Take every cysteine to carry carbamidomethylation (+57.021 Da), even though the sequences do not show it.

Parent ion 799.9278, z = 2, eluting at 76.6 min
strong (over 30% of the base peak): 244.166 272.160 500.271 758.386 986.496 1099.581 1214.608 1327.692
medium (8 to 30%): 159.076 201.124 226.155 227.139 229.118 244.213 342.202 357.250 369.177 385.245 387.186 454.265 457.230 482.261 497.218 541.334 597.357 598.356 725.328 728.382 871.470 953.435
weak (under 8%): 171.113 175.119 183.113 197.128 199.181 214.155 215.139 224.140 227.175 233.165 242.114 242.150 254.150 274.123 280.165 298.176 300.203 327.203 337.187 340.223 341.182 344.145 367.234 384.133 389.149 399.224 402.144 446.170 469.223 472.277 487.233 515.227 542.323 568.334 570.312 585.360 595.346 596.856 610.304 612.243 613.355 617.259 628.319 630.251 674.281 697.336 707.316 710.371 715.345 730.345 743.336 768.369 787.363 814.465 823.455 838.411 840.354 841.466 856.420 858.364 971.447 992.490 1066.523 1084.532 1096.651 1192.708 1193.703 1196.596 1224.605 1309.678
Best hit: TGILDIDLCGPSIPK
Confidence: 99%
Modifications: only the fixed ones
Chemical formula: C70H119N17O23S
Monoisotopic mass: 1597.8385 Da
Error: +1.6 ppm
From protein: Nucleotide binding protein 2, putative (EHI_000610, C4LZB2)
Protein positions: 49-63
Species: Entamoeba histolytica
Neutral mass: 1597.841 Da
Matched peaks: 159.076 (b2+), 171.113 (int(GI)), 183.113 (int(SI-H2O)), 199.181 (int(IL-CO)), 201.124 (int(SI)), 226.155 (y2-H2O+), 227.139 (y2-NH3+), 227.175 (int(IL)), 229.118 (int(LD)), 242.114 (int(GPS)), 244.166 (y2+), 254.150 (b3-H2O+), 272.160 (b3+), 274.123 (int(LC)), 280.165 (int(PSI-H2O)), 298.176 (int(PSI)), 340.223 (y3-NH3+), 342.202 (int(ILD)), 344.145 (int(DID)), 357.250 (y3+), 367.234 (b4-H2O+), 385.245 (b4+), 389.149 (int(DLC)), 399.224 (int(GILD)), 402.144 (int(CGPS)), 446.170 (int(DLCG)), 457.230 (int(LDID)), 472.277 (a5+), 482.261 (b5-H2O+), 500.271 (b5+), 541.334 (y5+), 585.360 (a6+), 595.346 (b6-H2O+), 598.356 (y6+), 613.355 (b6+), 710.371 (b7-H2O+), 728.382 (b7+), 758.386 (y7+), 823.455 (b8-H2O+), 841.466 (b8+), 871.470 (y8+), 986.496 (y9+), 1099.581 (y10+), 1196.596 (y11-H2O+), 1214.608 (y11+), 1309.678 (y12-H2O+), 1327.692 (y12+)

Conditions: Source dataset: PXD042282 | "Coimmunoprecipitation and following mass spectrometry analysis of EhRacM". Sample: Entamoeba histolytica HM-1:IMSS. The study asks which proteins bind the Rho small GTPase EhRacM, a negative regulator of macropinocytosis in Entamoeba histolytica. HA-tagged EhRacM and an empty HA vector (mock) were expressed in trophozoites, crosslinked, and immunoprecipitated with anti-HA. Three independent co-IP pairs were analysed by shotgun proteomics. The sample: strain: HM-1:IMSS; material: trophozoites; genotype: HA-EhRacM overexpression; treatment: DSP crosslinking; medium: BIS medium; extract: anti-HA co-immunoprecipitation eluate. Protein cleavage by trypsin. Instrument: Orbitrap Fusion Lumos.